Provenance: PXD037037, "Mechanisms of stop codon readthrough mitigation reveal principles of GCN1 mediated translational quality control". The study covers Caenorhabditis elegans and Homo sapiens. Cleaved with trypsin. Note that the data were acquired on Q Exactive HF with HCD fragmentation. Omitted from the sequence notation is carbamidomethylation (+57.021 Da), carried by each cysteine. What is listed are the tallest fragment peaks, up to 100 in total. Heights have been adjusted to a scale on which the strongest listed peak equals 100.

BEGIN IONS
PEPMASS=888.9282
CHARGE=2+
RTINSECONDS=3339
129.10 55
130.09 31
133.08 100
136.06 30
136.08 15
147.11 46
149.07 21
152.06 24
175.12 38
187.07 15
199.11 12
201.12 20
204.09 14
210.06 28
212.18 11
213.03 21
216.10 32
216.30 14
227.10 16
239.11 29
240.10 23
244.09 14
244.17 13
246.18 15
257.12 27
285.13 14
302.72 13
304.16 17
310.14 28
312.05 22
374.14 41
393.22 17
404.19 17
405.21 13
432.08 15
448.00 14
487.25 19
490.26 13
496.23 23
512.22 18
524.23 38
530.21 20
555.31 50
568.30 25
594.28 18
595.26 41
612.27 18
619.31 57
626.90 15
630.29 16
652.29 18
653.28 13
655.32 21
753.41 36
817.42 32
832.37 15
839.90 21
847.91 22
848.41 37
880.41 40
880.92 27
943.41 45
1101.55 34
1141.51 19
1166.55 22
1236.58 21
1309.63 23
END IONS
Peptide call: QQFHAGYQPTPEM(+15.99)VK (prob. 99%)
Error: +6.6 ppm
Explained intensity: 46%
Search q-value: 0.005
From protein: Fatty-acid and retinol-binding protein 1 (far-6, Q9XUB7)
Residues: 123-137
Neutral mass: 1775.842 Da
Order taken from the database: A5-Y7, P9-T10, P11-E12
Explained peaks:
y1-H2O: 129.10
y1-NH3: 130.09
immonium Y: 136.08
y1: 147.11
b2-H2O: 239.11
b2-NH3: 240.10
y2: 246.18
b2: 257.12
internal-PEM(+15.99): 374.14
y3: 393.22
b3: 404.19
b4-NH3: 524.23
y5-CH4SO: 555.31
b5-H2O: 594.28
b5-NH3: 595.26
y5: 619.31
b6-NH3: 652.29
y7-CH4SO: 753.41
y7: 817.42
b7: 832.37
precursor-NH3(2+): 880.41
b8-NH3: 943.41
y10-CH4SO: 1101.55
b10-NH3: 1141.51
y11: 1236.58